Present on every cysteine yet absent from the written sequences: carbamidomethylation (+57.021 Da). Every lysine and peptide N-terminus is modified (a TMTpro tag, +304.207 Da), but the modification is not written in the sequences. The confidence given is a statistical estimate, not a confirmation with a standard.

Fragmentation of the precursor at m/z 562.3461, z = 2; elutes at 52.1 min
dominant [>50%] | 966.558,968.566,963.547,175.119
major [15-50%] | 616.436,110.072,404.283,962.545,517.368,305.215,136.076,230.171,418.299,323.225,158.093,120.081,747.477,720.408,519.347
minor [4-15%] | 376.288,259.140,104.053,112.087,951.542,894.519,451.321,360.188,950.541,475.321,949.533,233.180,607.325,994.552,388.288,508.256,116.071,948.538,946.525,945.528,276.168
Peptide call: VIVMTTR (prob. 0.99)
Elemental formula: C43[13C]7H91N11[15N]2O13S | Explained intensity: 38% | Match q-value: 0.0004 | Observed mass: 1122.678 Da
Annotation: immonium M = 104.053 | immonium R-NH3 = 112.087 | y1-NH3 = 158.093 | y1 = 175.119 | y2-NH3 = 259.140 | y2 = 276.168 | tag ion = 305.215 | y3-NH3 = 360.188 | a1 = 376.288 | b1 = 404.283 | y4 = 508.256 | b2 = 517.368 | y5 = 607.325 | b3 = 616.436 | y6 = 720.408 | b4 = 747.477

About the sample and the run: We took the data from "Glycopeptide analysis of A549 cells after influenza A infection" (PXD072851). Protease used: trypsin. MS2 fragmentation method: HCD.